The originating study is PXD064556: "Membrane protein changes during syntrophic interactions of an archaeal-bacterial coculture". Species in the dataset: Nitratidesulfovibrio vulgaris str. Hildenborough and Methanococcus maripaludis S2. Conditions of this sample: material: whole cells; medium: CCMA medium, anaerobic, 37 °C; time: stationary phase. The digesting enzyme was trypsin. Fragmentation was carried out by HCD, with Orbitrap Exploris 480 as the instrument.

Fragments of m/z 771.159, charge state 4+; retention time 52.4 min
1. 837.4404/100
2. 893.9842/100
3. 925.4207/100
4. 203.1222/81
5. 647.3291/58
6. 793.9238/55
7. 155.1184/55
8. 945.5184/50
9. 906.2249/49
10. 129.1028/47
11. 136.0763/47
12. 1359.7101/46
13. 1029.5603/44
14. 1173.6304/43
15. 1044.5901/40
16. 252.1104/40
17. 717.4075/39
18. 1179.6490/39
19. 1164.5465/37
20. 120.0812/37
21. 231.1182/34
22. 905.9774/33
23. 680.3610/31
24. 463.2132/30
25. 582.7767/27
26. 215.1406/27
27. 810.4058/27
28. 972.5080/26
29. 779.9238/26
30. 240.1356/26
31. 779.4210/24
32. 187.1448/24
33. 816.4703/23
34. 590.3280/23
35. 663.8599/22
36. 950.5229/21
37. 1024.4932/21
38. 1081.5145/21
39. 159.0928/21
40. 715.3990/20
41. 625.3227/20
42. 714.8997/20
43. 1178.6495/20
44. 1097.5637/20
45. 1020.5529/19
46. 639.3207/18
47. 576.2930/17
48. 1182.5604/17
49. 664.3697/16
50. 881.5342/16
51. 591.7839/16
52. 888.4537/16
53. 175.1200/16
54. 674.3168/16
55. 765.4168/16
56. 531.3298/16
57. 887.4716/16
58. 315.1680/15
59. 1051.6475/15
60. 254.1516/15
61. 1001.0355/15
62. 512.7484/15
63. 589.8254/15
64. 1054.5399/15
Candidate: NHPLNAYDVGTLLSGGIWEVEVWEKVR
How sure: 99%
Formula: C141H213N37O41
Calculated mass: 3080.5720 Da
Precursor neutral mass: 3080.607 Da
Ions assigned:
| m/z | ion |
|---|---|
| 175.1200 | y1 |
| 531.3298 | y4 |
| 717.4075 | y5 |
| 816.4703 | y6 |
| 945.5184 | y7 |
| 1044.5901 | y8 |
| 1173.6304 | y9 |
| 1359.7101 | y10 |
| 680.3610 | y10++ |
| 765.4168 | y12++ |
| 793.9238 | y13++ |
| 837.4404 | y14++ |
| 893.9842 | y15++ |
| 950.5229 | y16++ |
| 1029.5603 | y18++ |
| 252.1104 | b2 |
| 576.2930 | b5 |
| 647.3291 | b6 |
| 925.4207 | b8 |
| 463.2132 | b8++ |
| 1024.4932 | b9 |
| 512.7484 | b9++ |
| 1081.5145 | b10 |
| 1182.5604 | b11 |
| 591.7839 | b11++ |
| 1020.5529 | y18-H2O++ |
| 1164.5465 | b11-H2O |
| 582.7767 | b11-H2O++ |
| 639.3207 | b12-H2O++ |
| 187.1448 | int TL-CO |
| 215.1406 | int TL |
| 315.1680 | int LSGG |
| 674.3168 | int PLNAYD |
| 136.0763 | immonium Y |
| 159.0928 | immonium W |